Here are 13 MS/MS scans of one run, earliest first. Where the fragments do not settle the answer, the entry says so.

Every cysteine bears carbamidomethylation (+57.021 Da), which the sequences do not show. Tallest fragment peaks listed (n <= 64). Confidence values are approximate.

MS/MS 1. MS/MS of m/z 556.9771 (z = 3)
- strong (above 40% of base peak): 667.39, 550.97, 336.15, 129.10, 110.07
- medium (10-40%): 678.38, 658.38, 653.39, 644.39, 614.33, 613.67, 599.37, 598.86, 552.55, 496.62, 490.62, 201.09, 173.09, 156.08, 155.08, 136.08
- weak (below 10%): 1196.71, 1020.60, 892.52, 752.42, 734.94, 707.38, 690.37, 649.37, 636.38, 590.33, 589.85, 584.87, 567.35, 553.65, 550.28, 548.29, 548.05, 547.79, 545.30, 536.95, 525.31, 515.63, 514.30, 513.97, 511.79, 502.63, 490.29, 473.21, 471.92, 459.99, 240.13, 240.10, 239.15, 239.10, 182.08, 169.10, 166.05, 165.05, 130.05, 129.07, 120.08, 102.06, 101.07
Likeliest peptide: EAIKKTRAQAVHPGY [high, 99%]
Error: -0.8 ppm
Share of listed intensity explained: 58%
Measured neutral mass: 1667.909 Da
Cleavage: one end was not made by the enzyme
Ions assigned: {"Q immonium": 101.07, "a_1": 102.06, "H immonium": 110.07, "Y immonium": 136.08, "int PG": 155.08, "a_2": 173.09, "y_1": 182.08, "b_2": 201.09, "y_2": 239.10, "y_3": 336.15, "y_4": 473.21, "y_13(3+)": 490.29, "y_10(2+)": 550.28, "p-H2O(3+)": 550.97, "b_11-H2O(2+)": 589.85, "b_11(2+)": 598.86, "y_11(2+)": 614.33, "b_6-H2O": 653.39, "b_12-H2O(2+)": 658.38, "b_12(2+)": 667.39, "y_12(2+)": 678.38, "b_11": 1196.71}

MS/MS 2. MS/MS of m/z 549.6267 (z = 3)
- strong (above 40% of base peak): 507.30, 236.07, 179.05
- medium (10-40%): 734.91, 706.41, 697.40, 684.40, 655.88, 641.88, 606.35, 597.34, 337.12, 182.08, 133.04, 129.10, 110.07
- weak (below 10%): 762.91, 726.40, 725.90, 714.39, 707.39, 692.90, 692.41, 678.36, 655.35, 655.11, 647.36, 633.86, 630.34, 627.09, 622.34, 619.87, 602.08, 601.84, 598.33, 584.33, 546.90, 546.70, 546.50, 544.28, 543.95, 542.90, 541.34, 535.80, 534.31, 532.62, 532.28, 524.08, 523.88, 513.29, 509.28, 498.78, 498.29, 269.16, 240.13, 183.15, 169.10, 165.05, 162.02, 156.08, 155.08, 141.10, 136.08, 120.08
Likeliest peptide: RISKRSGLDPTVTGC [fairly high, 90%]
Error: +0.8 ppm
Share of listed intensity explained: 59%
Measured neutral mass: 1645.858 Da
Cleavage: one end was not made by the enzyme
Ions assigned: {"C(cam) immonium": 133.04, "y_1": 179.05, "y_2": 236.07, "y_3": 337.12, "b_9-H2O(2+)": 498.29, "b_9-NH3(2+)": 498.78, "b_9(2+)": 507.30, "p-NH3(3+)": 543.95, "p-NH3(3+) 13C": 544.28, "b_11-H2O(2+)": 597.34, "b_11(2+)": 606.35, "b_12-NH3(2+)": 647.36, "b_12(2+)": 655.88, "b_13-H2O(2+)": 697.40, "b_13(2+)": 706.41, "b_14-H2O(2+)": 725.90, "b_14-NH3(2+)": 726.40, "b_14(2+)": 734.91}

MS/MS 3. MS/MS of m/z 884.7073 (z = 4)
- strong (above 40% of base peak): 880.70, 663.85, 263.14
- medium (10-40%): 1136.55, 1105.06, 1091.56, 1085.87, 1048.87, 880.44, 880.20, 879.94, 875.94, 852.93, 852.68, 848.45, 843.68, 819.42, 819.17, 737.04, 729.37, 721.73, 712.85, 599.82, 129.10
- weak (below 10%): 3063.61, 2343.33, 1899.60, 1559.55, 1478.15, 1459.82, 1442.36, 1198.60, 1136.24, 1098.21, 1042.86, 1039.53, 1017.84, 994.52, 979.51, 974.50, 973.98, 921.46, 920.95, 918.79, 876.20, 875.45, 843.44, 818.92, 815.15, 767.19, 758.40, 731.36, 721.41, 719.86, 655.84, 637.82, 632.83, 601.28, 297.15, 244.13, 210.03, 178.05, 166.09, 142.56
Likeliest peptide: KDLEDKKVNQQPNTSDKKSSPQKEVKYEPF via the M+1 peak [fairly high, 90%]
Share of listed intensity explained: 45%
Measured neutral mass: 3534.800 Da (M+1 peak)
Ions assigned: {"y_1": 166.09, "b_2": 244.13, "y_2": 263.14, "b_10(2+)": 599.82, "b_5": 601.28, "y_10(2+)": 632.83, "b_11(2+)": 663.85, "y_12(2+)": 719.86, "b_6": 729.37, "y_19(3+)": 737.04, "b_23(3+)": 875.45, "p-H2O(4+)": 879.94, "p-NH3(4+)": 880.20, "b_16(2+)": 920.95, "b_16(2+) 13C": 921.46, "y_8": 1039.53, "b_28(3+)": 1091.56, "y_19(2+)": 1105.06, "y_29(3+)": 1136.24}

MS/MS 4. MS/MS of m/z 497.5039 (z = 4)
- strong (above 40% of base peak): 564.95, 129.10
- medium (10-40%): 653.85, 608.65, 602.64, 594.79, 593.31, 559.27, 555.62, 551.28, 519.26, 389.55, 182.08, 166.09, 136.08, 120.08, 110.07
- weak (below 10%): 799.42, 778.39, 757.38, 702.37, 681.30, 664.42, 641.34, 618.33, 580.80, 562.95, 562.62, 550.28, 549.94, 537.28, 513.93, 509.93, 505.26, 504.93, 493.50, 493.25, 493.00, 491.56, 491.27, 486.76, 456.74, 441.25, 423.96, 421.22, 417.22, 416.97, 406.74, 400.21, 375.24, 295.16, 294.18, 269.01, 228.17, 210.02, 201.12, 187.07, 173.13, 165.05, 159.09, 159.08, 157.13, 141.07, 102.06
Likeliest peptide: RISGRIECESPNRHLY [high, 99%]
Error: +0.6 ppm
Share of listed intensity explained: 39%
Measured neutral mass: 1985.986 Da
Cleavage: one end was not made by the enzyme
Ions assigned: {"E immonium": 102.06, "H immonium": 110.07, "Y immonium": 136.08, "y_1": 182.08, "y_2": 295.16, "y_6(2+)": 400.21, "b_7(2+)": 406.74, "b_8(2+)": 486.76, "p-H2O(4+)": 493.00, "p-NH3(4+)": 493.25, "p-NH3(4+) 13C": 493.50, "int PNRH": 505.26, "b_13(3+)": 519.26, "b_9(2+)": 551.28, "b_14(3+)": 564.95, "b_10(2+)": 594.79, "b_15(3+)": 602.64, "y_5": 702.37, "b_13(2+)": 778.39, "y_6": 799.42}

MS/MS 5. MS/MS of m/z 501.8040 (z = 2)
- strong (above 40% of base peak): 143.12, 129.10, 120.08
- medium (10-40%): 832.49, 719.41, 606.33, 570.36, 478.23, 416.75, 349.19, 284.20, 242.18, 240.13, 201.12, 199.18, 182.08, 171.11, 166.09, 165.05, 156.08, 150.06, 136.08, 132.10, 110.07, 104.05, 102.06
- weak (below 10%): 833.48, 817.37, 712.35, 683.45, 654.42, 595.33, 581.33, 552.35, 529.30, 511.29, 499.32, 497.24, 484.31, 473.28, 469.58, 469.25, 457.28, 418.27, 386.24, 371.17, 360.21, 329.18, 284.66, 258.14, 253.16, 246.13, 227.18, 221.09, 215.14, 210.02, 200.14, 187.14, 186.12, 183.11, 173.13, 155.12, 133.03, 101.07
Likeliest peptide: GLILKEKAM [high, 99%]
Error: -0.9 ppm
Share of listed intensity explained: 40%
Measured neutral mass: 1001.593 Da
Cleavage: one end was not made by the enzyme
Ions assigned: {"E immonium": 102.06, "M immonium": 104.05, "a_2": 143.12, "y_1": 150.06, "b_2": 171.11, "y_2": 221.09, "b_3": 284.20, "int EKA": 329.18, "y_3": 349.19, "y_6(2+)": 360.21, "y_7(2+)": 416.75, "b_8-H2O(2+)": 418.27, "int KEKA": 457.28, "y_4": 478.23, "int ILKE": 484.31, "int LKEK": 499.32, "y_5": 606.33, "b_6": 654.42, "y_6": 719.41, "y_7": 832.49}

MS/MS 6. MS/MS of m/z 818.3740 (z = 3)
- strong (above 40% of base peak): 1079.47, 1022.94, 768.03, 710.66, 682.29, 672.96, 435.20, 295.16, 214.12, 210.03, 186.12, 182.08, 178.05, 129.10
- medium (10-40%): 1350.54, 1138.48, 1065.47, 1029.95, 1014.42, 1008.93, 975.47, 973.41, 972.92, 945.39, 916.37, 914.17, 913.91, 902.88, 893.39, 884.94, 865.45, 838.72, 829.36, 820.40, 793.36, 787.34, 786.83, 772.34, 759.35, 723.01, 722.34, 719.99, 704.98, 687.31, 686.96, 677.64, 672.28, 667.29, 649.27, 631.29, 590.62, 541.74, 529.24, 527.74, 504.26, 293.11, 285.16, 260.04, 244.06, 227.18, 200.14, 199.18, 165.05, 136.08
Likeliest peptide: NVAKACDEGHCTAKDCAGVILY via the M+1 peak [fairly high, 90%]
Share of listed intensity explained: 30%
Measured neutral mass: 2452.100 Da (M+1 peak)
Ions assigned: {"Y immonium": 136.08, "y_1": 182.08, "a_2": 186.12, "b_2": 214.12, "b_3": 285.16, "y_2": 295.16, "b_10(2+)": 541.74, "b_12(2+)": 672.28, "b_7": 759.35, "b_15(2+)": 829.36, "b_18(2+)": 973.41, "b_19-NH3(2+)": 1014.42, "b_19(2+)": 1022.94, "b_20(2+)": 1079.47}

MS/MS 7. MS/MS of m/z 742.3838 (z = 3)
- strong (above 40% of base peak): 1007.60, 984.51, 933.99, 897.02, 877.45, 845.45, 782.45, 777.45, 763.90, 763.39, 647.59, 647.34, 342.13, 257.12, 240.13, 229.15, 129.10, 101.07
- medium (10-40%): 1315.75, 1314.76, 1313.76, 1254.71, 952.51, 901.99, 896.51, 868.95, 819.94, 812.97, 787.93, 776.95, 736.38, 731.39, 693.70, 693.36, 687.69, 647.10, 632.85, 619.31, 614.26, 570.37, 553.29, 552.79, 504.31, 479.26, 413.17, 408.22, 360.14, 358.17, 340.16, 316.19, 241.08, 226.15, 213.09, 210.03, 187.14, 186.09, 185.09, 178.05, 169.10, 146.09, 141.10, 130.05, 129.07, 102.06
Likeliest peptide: AGQTLDINM(ox)AGEPKPDRPKGL via the M+1 peak [high, 99%]
Share of listed intensity explained: 43%
Measured neutral mass: 2224.130 Da (M+1 peak)
Ions assigned: {"a_2": 101.07, "E immonium": 102.06, "b_2": 129.07, "b_3": 257.12, "b_4-H2O": 340.16, "b_4": 358.17, "y_9(2+)": 504.31, "y_5": 570.37, "y_12(2+)": 632.85, "y_14-CH4SO(2+)": 731.39, "p-NH3(3+)": 736.38, "y_14(2+)": 763.39, "y_14(2+) 13C": 763.90, "y_7": 782.45, "y_15-CH4SO(2+)": 787.93, "y_15(2+)": 819.94, "y_16-CH4SO(2+)": 845.45, "y_16(2+)": 877.45, "y_17-CH4SO(2+)": 901.99, "y_17(2+)": 933.99, "y_18-CH4SO(2+)": 952.51, "y_18(2+)": 984.51, "y_9": 1007.60}

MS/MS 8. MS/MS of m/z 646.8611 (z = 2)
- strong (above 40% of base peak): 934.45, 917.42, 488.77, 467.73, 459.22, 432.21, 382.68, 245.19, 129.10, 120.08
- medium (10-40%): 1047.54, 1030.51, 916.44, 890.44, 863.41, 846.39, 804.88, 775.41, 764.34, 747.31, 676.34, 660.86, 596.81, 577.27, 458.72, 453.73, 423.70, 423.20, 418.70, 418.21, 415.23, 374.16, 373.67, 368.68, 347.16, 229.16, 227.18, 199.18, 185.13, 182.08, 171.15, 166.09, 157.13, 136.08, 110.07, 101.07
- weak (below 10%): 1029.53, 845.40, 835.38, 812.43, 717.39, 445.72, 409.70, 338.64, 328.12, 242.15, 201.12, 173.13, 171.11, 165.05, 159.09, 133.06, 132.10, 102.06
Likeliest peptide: QQGHNQAVAILL via the M+1 peak [high, 99%]
Share of listed intensity explained: 60%
Measured neutral mass: 1291.708 Da (M+1 peak)
Ions assigned: {"a_1": 101.07, "H immonium": 110.07, "y_1": 132.10, "int AI-CO": 157.13, "int AV": 171.11, "int AI": 185.13, "y_2-H2O": 227.18, "int AVA": 242.15, "y_2": 245.19, "b_6-NH3(2+)": 338.64, "b_6(2+)": 347.16, "b_7-H2O(2+)": 373.67, "b_7-NH3(2+)": 374.16, "b_7(2+)": 382.68, "b_8-H2O(2+)": 423.20, "b_8-NH3(2+)": 423.70, "b_8(2+)": 432.21, "b_9-H2O(2+)": 458.72, "b_9-NH3(2+)": 459.22, "b_9(2+)": 467.73, "b_7-NH3": 747.31, "b_7": 764.34, "b_8-H2O": 845.40, "b_8-NH3": 846.39, "b_8": 863.41, "b_9-H2O": 916.44, "b_9-NH3": 917.42, "b_9": 934.45, "b_10-H2O": 1029.53, "b_10-NH3": 1030.51, "b_10": 1047.54}

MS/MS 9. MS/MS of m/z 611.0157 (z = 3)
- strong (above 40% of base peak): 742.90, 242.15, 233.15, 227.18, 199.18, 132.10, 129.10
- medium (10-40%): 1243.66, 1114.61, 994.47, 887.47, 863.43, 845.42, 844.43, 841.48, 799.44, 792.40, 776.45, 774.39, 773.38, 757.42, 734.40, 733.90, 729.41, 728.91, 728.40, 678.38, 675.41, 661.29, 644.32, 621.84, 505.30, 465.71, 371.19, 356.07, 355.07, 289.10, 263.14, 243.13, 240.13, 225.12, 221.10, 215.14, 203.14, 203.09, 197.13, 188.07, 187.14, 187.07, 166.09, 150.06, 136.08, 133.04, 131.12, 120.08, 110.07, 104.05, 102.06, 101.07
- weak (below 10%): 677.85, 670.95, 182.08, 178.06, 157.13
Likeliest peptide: IQEKTQLKGSELEITL via the M+1 peak [high, 99%]
Share of listed intensity explained: 35%
Measured neutral mass: 1830.025 Da (M+1 peak)
Ions assigned: {"Q immonium": 101.07, "E immonium": 102.06, "y_1": 132.10, "y_2-H2O": 215.14, "b_2-NH3": 225.12, "y_2": 233.15, "b_2": 242.15, "b_3": 371.19, "b_11(2+)": 621.84, "b_12(2+)": 678.38, "b_6": 728.40, "b_13-H2O(2+)": 733.90, "b_13-H2O(2+) 13C": 734.40, "b_13(2+)": 742.90, "b_14(2+)": 799.44, "b_7": 841.48}

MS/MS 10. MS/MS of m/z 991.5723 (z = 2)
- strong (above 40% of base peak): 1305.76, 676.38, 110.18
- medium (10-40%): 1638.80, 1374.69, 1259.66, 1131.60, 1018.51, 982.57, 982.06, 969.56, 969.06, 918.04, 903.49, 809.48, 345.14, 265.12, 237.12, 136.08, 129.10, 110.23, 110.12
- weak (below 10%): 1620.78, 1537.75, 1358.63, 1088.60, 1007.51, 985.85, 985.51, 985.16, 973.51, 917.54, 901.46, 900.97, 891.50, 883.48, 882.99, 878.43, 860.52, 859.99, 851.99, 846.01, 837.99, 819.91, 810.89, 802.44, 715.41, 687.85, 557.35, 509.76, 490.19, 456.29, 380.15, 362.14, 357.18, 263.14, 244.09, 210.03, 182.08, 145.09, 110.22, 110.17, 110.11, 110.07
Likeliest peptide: AKPNIRNVVVVDGVRTPF via the M+1 peak [medium, 70%]
Measured neutral mass: 1981.130 Da (M+1 peak)
Ions assigned: {"y_2": 263.14, "y_6": 676.38, "b_15(2+)": 809.48, "b_16(2+)": 859.99, "y_16-NH3(2+)": 882.99, "y_16(2+)": 891.50, "p-H2O(2+)": 982.06, "p-NH3(2+)": 982.57, "y_10": 1088.60, "b_12": 1305.76}

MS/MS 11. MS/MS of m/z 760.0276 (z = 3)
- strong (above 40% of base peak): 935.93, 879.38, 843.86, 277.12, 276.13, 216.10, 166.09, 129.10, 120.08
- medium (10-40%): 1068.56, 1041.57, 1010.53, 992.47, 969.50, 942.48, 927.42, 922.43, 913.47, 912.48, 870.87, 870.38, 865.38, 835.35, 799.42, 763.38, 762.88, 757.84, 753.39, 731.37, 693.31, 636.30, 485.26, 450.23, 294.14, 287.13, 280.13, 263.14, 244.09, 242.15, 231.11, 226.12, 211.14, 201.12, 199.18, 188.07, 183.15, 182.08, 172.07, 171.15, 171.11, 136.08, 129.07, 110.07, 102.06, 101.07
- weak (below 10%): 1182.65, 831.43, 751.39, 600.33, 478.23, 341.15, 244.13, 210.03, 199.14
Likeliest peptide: RKSPMMPENAENEGDALLQF via the M+1 peak [high, 99%]
Share of listed intensity explained: 57%
Measured neutral mass: 2277.061 Da (M+1 peak)
Ions assigned: {"Q immonium": 101.07, "E immonium": 102.06, "F immonium": 120.08, "y_1": 166.09, "int EN-CO": 216.10, "int LQ": 242.15, "int EN": 244.09, "y_2-H2O": 276.13, "y_2-NH3": 277.12, "y_2": 294.14, "int PEN": 341.15, "b_5": 600.33, "b_11(2+)": 636.30, "b_12(2+)": 693.31, "b_6": 731.37, "b_13(2+)": 757.84, "b_15-NH3(2+)": 835.35, "b_15(2+)": 843.86, "b_16-H2O(2+)": 870.38, "b_16-NH3(2+)": 870.87, "b_16(2+)": 879.38, "b_17-NH3(2+)": 927.42, "b_17(2+)": 935.93, "b_18(2+)": 992.47}

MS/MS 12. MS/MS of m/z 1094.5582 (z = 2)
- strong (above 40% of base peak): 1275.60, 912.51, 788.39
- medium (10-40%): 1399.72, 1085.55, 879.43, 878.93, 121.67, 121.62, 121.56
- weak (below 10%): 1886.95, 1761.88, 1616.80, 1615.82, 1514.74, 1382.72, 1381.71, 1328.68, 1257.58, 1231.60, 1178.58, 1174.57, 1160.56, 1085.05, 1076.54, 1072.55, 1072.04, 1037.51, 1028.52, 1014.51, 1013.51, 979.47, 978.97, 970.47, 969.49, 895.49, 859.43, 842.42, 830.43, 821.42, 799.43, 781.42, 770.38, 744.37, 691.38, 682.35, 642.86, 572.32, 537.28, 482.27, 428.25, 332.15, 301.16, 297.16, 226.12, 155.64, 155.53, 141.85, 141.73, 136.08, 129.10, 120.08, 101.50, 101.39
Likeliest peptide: GSRGTITDAPGFDPLRDAEVL via the M+1 peak [high, 99%]
Share of listed intensity explained: 75%
Measured neutral mass: 2187.102 Da (M+1 peak)
Ions assigned: {"F immonium": 120.08, "int APG": 226.12, "b_3": 301.16, "int DPLR": 482.27, "b_6": 572.32, "int PLRDAE": 682.35, "b_8-H2O": 770.38, "b_8": 788.39, "b_16(2+)": 821.42, "b_9": 859.43, "b_17(2+)": 878.93, "b_17(2+) 13C": 879.43, "y_8-NH3": 895.49, "y_8": 912.51, "b_19(2+)": 978.97, "b_19(2+) 13C": 979.47, "b_11": 1013.51, "b_11 13C": 1014.51, "b_20(2+)": 1028.52, "p-H2O(2+)": 1085.05, "p-NH3(2+)": 1085.55, "b_12": 1160.56, "b_13-H2O": 1257.58, "b_13": 1275.60, "y_12": 1328.68, "y_13-H2O": 1381.71, "y_13-H2O 13C": 1382.72, "y_13": 1399.72, "y_14": 1514.74, "y_18": 1886.95}

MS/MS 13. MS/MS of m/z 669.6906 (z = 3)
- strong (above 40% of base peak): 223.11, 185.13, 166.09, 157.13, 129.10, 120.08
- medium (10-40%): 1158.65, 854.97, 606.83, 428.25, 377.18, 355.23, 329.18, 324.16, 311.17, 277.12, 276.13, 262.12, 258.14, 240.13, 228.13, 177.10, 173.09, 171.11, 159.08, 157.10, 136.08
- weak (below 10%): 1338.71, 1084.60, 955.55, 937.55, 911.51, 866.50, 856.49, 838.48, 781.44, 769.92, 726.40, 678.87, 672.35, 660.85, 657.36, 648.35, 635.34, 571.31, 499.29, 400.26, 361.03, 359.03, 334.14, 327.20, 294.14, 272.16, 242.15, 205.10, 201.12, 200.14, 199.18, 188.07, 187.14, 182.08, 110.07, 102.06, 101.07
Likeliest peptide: GLSAGVTGIAGLSAGVTESTGLS via the M+2 peak [very low, 30%]; else VAGSLAGATAQ(deam)TIIYPMEVL via the M+1 peak [very low, 15%]
Measured neutral mass: 2006.050 Da (M+2 peak)
Ions assigned (best match): {"E immonium": 102.06, "b_2": 171.11, "y_2-H2O": 201.12, "b_3-H2O": 240.13, "b_3": 258.14, "b_4-H2O": 311.17, "b_4": 329.18, "b_13": 1084.60}

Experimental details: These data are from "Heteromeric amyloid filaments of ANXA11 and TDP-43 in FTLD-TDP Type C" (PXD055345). The sample was prepared from Homo sapiens. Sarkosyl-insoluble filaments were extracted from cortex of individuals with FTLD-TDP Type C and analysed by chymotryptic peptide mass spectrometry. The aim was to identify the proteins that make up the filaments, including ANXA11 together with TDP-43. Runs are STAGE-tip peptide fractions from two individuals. Recorded for this sample: material: prefrontal cortex, sarkosyl-insoluble filament extract; clinical group: FTLD-TDP type C; extract: sarkosyl-insoluble, chymotrypsin digest; fraction: 3. Protease: chymotrypsin. MS instrument: Q Exactive Plus | fragmentation: HCD.